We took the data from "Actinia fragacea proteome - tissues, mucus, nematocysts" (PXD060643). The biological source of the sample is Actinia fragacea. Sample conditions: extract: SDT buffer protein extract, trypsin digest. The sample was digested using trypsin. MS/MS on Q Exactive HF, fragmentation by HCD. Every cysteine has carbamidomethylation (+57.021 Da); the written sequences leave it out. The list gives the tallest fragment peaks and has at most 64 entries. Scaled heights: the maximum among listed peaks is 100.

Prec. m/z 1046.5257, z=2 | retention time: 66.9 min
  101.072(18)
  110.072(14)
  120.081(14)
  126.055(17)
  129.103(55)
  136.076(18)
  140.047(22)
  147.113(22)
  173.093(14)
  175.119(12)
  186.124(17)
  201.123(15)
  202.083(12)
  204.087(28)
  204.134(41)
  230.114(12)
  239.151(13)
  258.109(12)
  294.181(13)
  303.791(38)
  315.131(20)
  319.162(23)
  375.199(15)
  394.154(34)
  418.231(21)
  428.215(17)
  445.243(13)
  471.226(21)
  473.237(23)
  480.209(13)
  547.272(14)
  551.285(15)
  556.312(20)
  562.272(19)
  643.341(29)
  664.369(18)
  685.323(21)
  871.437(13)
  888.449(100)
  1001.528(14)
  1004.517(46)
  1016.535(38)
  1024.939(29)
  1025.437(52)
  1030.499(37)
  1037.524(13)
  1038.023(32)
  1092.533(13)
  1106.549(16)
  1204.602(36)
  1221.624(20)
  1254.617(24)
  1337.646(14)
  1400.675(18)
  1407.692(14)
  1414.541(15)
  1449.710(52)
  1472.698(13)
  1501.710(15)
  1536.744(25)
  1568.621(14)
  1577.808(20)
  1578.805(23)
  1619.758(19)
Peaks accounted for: 101.072 Q immonium, 129.103 y1-H2O, 136.076 Y immonium, 147.113 y1, 186.124 y2-H2O, 204.134 y2, 239.151 b2-H2O, 315.131 int(QEG), 319.162 y3, 418.231 y4, 428.215 int(QEGL), 471.226 int(PMLE), 547.272 y5, 556.312 b5, 562.272 int(PMGYL), 643.341 b6, 685.323 int(PMLEVD), 871.437 b8, 888.449 y8, 1001.528 y9, 1037.524 precursor-H2O²⁺, 1038.023 precursor-NH3²⁺, 1204.602 b11, 1221.624 y11, 1449.710 y13, 1536.744 y14
Suggested sequence: KQEGLSPMGYLPMLEVDGK (99%)
Modified residues: none
Chemical formula: C92H150N22O29S2
Calculated mass: 2091.0380 Da
Precursor error: -0.6 ppm
Share of listed intensity explained: 47%
Bond coverage: 10 of 18
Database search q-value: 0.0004
Protein match: Uncharacterized protein LOC116290139 (LOC116290139, A0A6P8H980)
Protein positions: 269-287
Stretches of unproven order: K1-L5, P7-M8, G9-Y10, P12-L14